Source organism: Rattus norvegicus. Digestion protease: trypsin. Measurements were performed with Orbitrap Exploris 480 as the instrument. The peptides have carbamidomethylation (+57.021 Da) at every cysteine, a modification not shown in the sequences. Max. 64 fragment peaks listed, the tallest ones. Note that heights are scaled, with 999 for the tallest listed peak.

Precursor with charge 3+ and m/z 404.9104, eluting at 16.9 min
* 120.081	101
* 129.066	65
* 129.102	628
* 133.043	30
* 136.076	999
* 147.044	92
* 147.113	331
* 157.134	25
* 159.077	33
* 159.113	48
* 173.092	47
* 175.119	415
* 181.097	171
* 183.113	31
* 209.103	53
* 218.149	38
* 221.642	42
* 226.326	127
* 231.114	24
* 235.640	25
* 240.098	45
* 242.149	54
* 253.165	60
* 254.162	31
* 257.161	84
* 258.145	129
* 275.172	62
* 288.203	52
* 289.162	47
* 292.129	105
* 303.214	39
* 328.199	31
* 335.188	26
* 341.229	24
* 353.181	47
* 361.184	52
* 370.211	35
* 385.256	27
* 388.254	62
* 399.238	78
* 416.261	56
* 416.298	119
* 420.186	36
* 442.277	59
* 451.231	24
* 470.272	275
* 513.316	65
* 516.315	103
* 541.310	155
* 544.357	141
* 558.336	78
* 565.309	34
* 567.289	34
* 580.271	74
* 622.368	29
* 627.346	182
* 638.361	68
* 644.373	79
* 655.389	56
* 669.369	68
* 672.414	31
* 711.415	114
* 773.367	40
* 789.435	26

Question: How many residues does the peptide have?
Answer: Length: 10 residues.

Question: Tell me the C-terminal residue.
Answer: That is lysine (K).

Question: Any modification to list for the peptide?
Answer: No.

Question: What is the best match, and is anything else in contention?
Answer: LRAEAQQLRK
Certainty: confident, 99%

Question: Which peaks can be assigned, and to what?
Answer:
129.102  y1-18
147.113  y1
235.640  b4^2+
253.165  b2-17
303.214  y2
328.199  y5-17^2+
335.188  b6^2+
341.229  b3
370.211  internal-QQL
399.238  p-17^3+
416.298  y3
442.277  a4
470.272  b4
513.316  a5
541.310  b5
544.357  y4
655.389  y5-17
669.369  b6
672.414  y5